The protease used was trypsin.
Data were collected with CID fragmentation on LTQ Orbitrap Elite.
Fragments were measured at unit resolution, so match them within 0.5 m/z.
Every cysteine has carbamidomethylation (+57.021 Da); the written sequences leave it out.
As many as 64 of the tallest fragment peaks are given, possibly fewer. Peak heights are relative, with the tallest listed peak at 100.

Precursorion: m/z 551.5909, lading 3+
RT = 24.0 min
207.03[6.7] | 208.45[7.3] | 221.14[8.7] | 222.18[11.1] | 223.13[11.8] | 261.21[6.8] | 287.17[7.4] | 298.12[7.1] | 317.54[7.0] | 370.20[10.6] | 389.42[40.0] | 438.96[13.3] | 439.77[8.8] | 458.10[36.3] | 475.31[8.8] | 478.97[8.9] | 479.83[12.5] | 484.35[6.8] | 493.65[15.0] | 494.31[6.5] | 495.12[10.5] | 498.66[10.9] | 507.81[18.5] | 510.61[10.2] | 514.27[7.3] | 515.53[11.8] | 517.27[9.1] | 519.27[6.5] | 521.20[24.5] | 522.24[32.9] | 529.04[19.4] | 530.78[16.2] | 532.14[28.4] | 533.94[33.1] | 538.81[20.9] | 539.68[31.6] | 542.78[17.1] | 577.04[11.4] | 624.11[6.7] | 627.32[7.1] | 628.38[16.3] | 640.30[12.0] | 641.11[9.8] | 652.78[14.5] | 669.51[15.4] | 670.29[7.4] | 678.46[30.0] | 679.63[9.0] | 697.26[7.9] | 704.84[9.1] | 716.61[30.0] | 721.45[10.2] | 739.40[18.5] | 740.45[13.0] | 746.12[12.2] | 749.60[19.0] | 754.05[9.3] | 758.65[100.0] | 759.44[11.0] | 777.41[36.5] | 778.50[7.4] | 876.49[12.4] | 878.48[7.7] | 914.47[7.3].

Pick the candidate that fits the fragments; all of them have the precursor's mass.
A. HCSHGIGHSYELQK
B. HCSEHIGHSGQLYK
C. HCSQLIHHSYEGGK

Final answer: C, HCSQLIHHSYEGGK.

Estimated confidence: 99%
Labelled peaks: y13 2+ at 758.65; y7 2+ at 389.42; y7 at 777.41; y8 2+ at 458.10; b12-H2O 2+ at 716.61; y12 2+ at 678.46; b6 at 739.40; b7 2+ at 438.96; b7 at 876.49; y6 at 640.30; b6 2+ at 370.20; b4-H2O at 495.12; b13 2+ at 754.05; y7 13C at 778.50; y8 at 914.47; y9 2+ at 514.27; b2 at 298.12; y3 at 261.21